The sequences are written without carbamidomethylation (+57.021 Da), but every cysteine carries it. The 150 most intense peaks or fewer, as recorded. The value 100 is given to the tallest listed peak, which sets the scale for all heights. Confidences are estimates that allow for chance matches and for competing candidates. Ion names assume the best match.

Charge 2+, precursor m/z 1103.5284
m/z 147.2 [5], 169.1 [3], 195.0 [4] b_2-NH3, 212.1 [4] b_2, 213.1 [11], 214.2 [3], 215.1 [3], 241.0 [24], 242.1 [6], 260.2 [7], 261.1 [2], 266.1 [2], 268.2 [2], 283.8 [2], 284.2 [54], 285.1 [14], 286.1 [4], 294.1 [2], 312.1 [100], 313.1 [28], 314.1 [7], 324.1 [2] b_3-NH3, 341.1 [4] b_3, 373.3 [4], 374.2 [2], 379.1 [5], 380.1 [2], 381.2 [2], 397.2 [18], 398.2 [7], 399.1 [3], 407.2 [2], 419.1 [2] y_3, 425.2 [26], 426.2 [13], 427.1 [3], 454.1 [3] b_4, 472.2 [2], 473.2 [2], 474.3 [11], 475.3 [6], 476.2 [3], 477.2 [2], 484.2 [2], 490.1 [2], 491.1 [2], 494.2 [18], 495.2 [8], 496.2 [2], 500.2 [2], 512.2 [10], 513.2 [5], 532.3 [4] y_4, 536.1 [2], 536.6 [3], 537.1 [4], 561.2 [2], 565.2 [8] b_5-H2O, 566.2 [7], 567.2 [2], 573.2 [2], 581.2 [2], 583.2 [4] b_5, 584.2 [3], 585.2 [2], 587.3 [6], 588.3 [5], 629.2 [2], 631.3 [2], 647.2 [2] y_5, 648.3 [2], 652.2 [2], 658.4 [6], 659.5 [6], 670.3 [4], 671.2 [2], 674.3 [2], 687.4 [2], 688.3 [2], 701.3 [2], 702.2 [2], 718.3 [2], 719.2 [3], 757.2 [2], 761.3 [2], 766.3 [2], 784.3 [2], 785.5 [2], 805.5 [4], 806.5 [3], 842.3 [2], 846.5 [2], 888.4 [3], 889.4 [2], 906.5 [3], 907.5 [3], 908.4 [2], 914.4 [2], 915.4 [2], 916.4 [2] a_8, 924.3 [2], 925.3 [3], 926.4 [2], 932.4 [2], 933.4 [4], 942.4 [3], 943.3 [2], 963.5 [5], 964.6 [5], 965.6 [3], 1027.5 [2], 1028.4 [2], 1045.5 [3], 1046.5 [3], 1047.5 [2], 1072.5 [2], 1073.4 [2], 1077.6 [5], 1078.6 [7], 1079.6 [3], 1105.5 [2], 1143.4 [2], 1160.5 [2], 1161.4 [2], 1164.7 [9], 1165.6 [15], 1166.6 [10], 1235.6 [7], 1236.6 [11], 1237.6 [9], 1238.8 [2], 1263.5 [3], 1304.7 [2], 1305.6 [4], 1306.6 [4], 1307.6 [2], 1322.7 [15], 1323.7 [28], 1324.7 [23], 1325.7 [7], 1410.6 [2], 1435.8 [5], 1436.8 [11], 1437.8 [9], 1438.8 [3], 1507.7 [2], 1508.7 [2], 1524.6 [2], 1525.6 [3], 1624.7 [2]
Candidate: NPELQ(+0.98)VDFGTGTGQGGDIPFR
Probability: 0.25
Other contenders: NPELQVDFGTGTGQ(+0.98)GGDIPFR (0.10)
Neutral mass: 2205.042 Da

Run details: Proteins were cut into peptides with trypsin. Fragmented by HCD. MS2 resolution: low (0.5 m/z tolerance).